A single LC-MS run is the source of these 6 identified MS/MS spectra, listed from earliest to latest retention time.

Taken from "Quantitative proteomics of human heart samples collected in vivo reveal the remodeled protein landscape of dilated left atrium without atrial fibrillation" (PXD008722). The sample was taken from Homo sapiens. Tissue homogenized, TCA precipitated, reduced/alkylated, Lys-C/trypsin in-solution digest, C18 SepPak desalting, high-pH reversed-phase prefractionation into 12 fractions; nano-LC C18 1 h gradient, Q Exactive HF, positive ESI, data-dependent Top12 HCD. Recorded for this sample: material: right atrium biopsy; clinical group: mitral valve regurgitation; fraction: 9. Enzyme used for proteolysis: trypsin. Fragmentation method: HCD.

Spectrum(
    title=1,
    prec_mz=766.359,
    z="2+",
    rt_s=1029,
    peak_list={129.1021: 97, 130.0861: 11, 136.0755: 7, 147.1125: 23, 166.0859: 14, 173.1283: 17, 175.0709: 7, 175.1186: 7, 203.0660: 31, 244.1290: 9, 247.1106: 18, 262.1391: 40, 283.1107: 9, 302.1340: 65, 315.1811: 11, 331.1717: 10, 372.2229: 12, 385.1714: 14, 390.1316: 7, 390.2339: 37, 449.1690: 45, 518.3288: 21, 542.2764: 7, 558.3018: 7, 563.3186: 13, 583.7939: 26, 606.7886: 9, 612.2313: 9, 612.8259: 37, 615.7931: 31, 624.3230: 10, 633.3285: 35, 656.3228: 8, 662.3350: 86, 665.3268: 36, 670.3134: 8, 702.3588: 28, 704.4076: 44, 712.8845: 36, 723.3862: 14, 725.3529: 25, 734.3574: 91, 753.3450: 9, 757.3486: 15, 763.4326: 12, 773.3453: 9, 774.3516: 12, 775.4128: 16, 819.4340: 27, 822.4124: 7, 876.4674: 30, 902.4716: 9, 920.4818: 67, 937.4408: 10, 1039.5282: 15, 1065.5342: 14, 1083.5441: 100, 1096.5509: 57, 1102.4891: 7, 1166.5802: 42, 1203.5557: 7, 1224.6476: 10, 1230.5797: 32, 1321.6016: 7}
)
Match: SDVM(ox)YTDWKKDK
Confidence: 99%
Explained peaks:
  1083.5441 y8
  129.1021 y1-H2O
  734.3574 precursor-CH4SO++
  920.4818 y7
  302.1340 b3
  449.1690 b4
  704.4076 y5
  1166.5802 y9-CH4SO
  262.1391 y2
  390.2339 y3
  665.3268 y10++
  633.3285 y10-CH4SO++
  1230.5797 y9
  615.7931 y9++
  203.0660 b2
  819.4340 y6
  583.7939 y9-CH4SO++
  147.1125 y1
  518.3288 y4
  247.1106 int(VM(ox))
  757.3486 precursor-H2O++
  385.1714 b4-CH4SO
  1065.5342 y8-H2O
  372.2229 y3-H2O
  315.1811 int(WK)
  130.0861 y1-NH3
  902.4716 y7-H2O
  606.7886 y9-H2O++
  612.2313 b5
  244.1290 y2-H2O
  656.3228 y10-H2O++
  1321.6016 b11-CH4SO
  558.3018 int(DWKK)
  136.0755 immonium Y
  175.0709 a2
  542.2764 y8++

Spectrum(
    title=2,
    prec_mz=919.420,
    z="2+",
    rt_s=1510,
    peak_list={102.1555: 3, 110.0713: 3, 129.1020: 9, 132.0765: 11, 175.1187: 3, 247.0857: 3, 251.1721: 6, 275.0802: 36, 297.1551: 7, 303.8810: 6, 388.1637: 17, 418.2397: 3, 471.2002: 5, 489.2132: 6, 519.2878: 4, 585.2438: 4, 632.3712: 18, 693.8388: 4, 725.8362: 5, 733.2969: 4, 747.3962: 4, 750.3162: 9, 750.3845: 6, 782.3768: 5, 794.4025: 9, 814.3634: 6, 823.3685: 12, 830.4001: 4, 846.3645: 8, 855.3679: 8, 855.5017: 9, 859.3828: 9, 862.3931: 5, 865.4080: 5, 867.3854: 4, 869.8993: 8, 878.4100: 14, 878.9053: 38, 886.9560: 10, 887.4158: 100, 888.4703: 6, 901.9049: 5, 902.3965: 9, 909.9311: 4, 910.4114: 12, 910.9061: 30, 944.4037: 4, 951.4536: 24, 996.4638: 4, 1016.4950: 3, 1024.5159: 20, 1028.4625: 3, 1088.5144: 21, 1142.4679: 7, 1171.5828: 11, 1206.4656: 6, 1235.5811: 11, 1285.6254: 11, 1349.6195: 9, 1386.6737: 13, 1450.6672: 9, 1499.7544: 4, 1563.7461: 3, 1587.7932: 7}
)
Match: NC(cam)LTNFHGM(ox)DLTRDK
Confidence: 99%
Explained peaks:
  887.4158 precursor-CH4SO++
  275.0802 b2
  910.9061 precursor-NH3++
  951.4536 y8
  1088.5144 y9
  1024.5159 y9-CH4SO
  632.3712 y5
  388.1637 b3
  1386.6737 y12-CH4SO
  910.4114 precursor-H2O++
  1285.6254 y11-CH4SO
  1235.5811 y10
  1171.5828 y10-CH4SO
  129.1020 y1-H2O
  1450.6672 y12
  750.3162 b6
  1349.6195 y11
  846.3645 b14++
  1142.4679 b10-CH4SO
  489.2132 b4
  750.3845 y13-CH4SO++
  1206.4656 b10
  862.3931 y14++
  471.2002 b4-H2O
  782.3768 y13++
  725.8362 y12++
  733.2969 b6-NH3
  830.4001 y14-CH4SO++
  693.8388 y12-CH4SO++
  747.3962 y6
  519.2878 y4
  944.4037 b8
  585.2438 b5-H2O
  1499.7544 y13-CH4SO
  110.0713 immonium H
  247.0857 a2
  418.2397 y3
  1563.7461 y13

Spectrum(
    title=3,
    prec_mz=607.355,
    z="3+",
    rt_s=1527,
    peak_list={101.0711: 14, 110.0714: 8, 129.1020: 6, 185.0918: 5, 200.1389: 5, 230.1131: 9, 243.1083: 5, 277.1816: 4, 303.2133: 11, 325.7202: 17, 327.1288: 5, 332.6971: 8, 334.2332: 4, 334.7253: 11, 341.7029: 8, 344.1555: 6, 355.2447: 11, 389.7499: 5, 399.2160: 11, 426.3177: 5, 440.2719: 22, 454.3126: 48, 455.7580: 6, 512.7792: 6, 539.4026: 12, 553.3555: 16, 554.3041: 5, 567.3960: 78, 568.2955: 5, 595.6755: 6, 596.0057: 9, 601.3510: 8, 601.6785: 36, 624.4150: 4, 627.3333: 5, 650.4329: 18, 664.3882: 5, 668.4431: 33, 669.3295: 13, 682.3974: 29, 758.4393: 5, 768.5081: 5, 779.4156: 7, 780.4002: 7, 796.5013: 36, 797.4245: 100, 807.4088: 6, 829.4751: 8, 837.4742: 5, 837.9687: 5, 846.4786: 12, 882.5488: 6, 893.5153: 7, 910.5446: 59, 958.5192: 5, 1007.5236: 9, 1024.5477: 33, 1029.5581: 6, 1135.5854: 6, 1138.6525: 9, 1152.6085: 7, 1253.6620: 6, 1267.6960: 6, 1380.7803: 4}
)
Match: RVVVITQNIDELHRK
Confidence: 99%
Explained peaks:
  797.4245 y6
  567.3960 b5
  910.5446 b8
  454.3126 b4
  796.5013 b7
  601.6785 precursor-NH3+++
  1024.5477 y8
  668.4431 b6
  682.3974 y5
  440.2719 y3
  650.4329 b6-H2O
  325.7202 b6-H2O++
  553.3555 y4
  101.0711 immonium Q
  539.4026 a5
  399.2160 y6++
  355.2447 b3
  303.2133 y2
  334.7253 b6++
  1007.5236 y8-NH3
  230.1131 int(TQ)
  1138.6525 b10
  332.6971 y5-H2O++
  110.0714 immonium H
  341.7029 y5++
  601.3510 precursor-H2O+++
  893.5153 b8-NH3
  779.4156 y6-H2O
  1152.6085 y9
  780.4002 y6-NH3
  455.7580 y7++
  1135.5854 y9-NH3
  882.5488 a8
  512.7792 y8++
  344.1555 int(TQN)
  1267.6960 b11
  1253.6620 y10
  129.1020 y1-H2O
  837.9687 b14++ 13C
  389.7499 b7-H2O++
  243.1083 int(QN)
  627.3333 y10++
  664.3882 y5-H2O
  568.2955 y9-NH3++
  768.5081 a7
  426.3177 a4
  837.4742 b14++
  1380.7803 b12
  277.1816 y4++

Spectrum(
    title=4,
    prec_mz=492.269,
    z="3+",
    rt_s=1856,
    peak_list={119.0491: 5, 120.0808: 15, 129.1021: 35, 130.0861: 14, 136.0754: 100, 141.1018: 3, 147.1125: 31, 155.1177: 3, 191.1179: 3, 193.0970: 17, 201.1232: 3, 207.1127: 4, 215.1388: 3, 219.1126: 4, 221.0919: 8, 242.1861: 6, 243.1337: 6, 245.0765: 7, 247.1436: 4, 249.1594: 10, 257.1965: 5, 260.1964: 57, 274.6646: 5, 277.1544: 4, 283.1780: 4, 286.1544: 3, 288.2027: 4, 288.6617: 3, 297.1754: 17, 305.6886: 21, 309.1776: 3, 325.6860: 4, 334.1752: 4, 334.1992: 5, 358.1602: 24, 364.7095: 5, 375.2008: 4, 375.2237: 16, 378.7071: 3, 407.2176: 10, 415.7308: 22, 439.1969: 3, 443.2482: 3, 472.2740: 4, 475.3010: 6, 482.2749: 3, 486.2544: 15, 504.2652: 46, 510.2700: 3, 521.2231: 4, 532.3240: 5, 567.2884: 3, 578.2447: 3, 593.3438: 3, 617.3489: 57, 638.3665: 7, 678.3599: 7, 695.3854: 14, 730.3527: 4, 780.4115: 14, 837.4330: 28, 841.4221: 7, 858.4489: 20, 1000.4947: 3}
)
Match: KKFAYGYIEDLK
Confidence: 99%
Explained peaks:
  136.0754 immonium Y
  260.1964 y2
  617.3489 y5
  504.2652 y4
  129.1021 b2++
  147.1125 y1
  837.4330 y7
  358.1602 int(IED)
  858.4489 b7
  193.0970 int(YG-CO)
  375.2237 y3
  120.0808 immonium F
  486.2544 y4-H2O
  780.4115 y6
  130.0861 y1-NH3
  695.3854 b6
  249.1594 int(YI-CO)
  221.0919 int(YG)
  841.4221 b7-NH3
  638.3665 b5
  245.0765 int(ED)
  678.3599 b6-NH3
  242.1861 y2-H2O
  475.3010 b4
  243.1337 int(IE)
  257.1965 b2
  521.2231 int(YIED)
  219.1126 int(FA)
  277.1544 int(YI)
  334.1752 int(GYI)
  309.1776 y5++
  191.1179 int(FA-CO)
  510.2700 int(KFAY)
  1000.4947 y8
  439.1969 int(FAYG)
  215.1388 int(IE-CO)

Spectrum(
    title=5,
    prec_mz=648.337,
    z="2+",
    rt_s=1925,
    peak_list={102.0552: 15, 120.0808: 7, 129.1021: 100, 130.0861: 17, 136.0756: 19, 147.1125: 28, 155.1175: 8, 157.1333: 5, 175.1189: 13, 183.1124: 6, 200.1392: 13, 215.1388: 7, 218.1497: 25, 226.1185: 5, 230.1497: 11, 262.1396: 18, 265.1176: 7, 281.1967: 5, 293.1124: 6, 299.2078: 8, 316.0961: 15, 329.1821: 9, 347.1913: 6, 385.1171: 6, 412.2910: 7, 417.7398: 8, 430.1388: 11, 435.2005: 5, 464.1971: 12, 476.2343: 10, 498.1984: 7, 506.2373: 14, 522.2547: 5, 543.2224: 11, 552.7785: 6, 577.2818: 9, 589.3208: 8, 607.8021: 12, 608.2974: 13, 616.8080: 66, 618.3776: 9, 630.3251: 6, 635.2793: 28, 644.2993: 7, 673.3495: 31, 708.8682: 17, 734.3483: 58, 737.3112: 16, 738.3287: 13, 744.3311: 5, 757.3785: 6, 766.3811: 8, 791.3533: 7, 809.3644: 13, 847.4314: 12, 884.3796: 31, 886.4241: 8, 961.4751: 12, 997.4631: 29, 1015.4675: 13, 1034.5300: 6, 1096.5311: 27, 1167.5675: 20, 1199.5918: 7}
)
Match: KAVLFC(cam)LSDDK
Confidence: 99%
Explained peaks:
  129.1021 y1-H2O
  884.3796 y7
  997.4631 y8
  147.1125 y1
  1096.5311 y9
  1167.5675 y10
  262.1396 y2
  130.0861 y1-NH3
  737.3112 y6
  200.1392 b2
  464.1971 y4
  577.2818 y5
  299.2078 b3
  120.0808 immonium F
  412.2910 b4
  1034.5300 b9
  183.1124 b2-NH3
  281.1967 b3-H2O
Probably co-isolated: EGM(ox)NIVEAMER, 2+, precursor 647.79. Ions: y1 175.1189, y3 435.2005, y4 506.2373, y5 635.2793, y6 734.3483, y7 847.4314, y8 961.4751

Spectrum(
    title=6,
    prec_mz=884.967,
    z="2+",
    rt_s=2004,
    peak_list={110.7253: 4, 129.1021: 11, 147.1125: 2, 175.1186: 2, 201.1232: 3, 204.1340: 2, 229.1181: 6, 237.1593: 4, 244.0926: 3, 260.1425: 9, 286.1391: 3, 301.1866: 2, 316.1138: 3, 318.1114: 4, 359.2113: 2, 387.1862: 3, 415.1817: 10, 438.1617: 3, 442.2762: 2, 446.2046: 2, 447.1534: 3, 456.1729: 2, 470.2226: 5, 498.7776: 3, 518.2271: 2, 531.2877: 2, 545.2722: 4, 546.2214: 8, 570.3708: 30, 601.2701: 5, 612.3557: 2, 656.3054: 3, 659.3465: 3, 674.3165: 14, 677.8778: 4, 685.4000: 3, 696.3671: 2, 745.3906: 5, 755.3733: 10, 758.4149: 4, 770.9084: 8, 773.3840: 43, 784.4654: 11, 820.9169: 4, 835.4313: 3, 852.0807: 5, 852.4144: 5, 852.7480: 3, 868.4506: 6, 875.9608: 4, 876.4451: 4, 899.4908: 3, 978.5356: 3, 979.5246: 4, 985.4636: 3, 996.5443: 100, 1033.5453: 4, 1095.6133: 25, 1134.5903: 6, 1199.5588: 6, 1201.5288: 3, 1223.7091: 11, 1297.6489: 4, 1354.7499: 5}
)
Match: VEGEMKVPDVDIRGPK
Confidence: 99%
Explained peaks:
  996.5443 y9
  773.3840 b7
  570.3708 y5
  1095.6133 y10
  674.3165 b6
  129.1021 y1-H2O
  784.4654 y7
  1223.7091 y11
  755.3733 b7-H2O
  415.1817 b4
  260.1425 int(MK)
  546.2214 b5
  770.9084 y14++
  229.1181 b2
  1199.5588 b11
  745.3906 a7
  1354.7499 y12
  875.9608 precursor-H2O++
  876.4451 precursor-NH3++
  677.8778 y12++
  979.5246 y9-NH3
  318.1114 int(GEM)
  985.4636 b9
  286.1391 b3
  447.1534 int(EGEM)
  978.5356 y9-H2O
  685.4000 y6
  316.1138 int(EGE)
  656.3054 b6-H2O
  835.4313 y15++
  387.1862 a4
  498.7776 y9++
  201.1232 a2
  899.4908 y8
  518.2271 a5
  612.3557 y11++
  301.1866 y3
  696.3671 int(PDVDIR)
  147.1125 y1
  359.2113 int(MKV)
  446.2046 int(GEMK)
Probably co-isolated: QDAGTYTFQVQNNVGK, 2+, precursor 885.43. Ions: y2 204.1340, b2 244.0926, y5 531.2877, y6 659.3465, y7 758.4149, y9 1033.5453, y10 1134.5903, y11 1297.6489